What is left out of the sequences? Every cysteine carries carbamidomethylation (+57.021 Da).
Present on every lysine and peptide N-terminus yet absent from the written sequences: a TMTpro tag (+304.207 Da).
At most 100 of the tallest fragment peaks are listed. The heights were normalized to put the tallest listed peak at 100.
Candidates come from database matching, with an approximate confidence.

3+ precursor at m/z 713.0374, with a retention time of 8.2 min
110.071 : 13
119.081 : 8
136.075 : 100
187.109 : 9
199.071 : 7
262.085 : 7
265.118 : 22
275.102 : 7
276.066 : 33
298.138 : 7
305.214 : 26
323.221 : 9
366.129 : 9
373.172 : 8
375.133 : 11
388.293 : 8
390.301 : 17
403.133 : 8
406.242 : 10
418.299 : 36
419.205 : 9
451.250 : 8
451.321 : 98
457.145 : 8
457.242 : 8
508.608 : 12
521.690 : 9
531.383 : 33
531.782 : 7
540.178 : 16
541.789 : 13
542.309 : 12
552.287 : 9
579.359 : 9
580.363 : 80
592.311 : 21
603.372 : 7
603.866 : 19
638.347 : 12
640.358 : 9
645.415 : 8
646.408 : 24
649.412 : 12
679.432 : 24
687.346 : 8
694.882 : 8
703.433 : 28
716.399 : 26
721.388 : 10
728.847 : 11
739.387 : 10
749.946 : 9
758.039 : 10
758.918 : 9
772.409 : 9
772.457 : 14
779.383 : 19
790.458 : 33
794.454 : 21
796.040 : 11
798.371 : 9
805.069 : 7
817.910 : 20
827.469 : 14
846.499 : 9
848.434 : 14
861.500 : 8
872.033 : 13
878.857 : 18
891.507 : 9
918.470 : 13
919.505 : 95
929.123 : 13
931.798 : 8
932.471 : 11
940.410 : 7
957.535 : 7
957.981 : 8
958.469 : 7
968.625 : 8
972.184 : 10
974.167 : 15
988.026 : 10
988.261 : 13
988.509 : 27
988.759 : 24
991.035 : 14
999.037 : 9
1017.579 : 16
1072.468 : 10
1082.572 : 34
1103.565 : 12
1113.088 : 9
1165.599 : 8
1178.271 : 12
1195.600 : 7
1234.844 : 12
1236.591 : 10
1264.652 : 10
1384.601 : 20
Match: LLDGSEYTCDVEK
Est. probability: 0.99
Modified residues: only the fixed ones
Elemental formula: C80[13C]14H151N17[15N]4O32S
Explained intensity: 44%
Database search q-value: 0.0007
Organism: Homo sapiens
Residues whose order the peaks leave open: T8-C9
Fragment matches:
136.075: imm(Y)
305.214: tag ion
373.172: internal LDGS
375.133: internal CDV
390.301: a1
418.299: b1
451.321: y1
531.383: b2
540.178: internal YTCD
580.363: y2
646.408: b3
679.432: y3
703.433: b4
772.457: b5-H2O
790.458: b5
794.454: y4
891.507: a6
919.505: b6
1082.572: b7
1165.599: b8-H2O

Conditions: Sample origin: Homo sapiens. Recorded for this sample: run type: fraction series; material: spinal cord tissue; extract: high-pH reversed-phase peptide fraction; fraction: 62. Peptides were produced with trypsin as the protease. Fragmentation was carried out by HCD, with Orbitrap Astral as the instrument.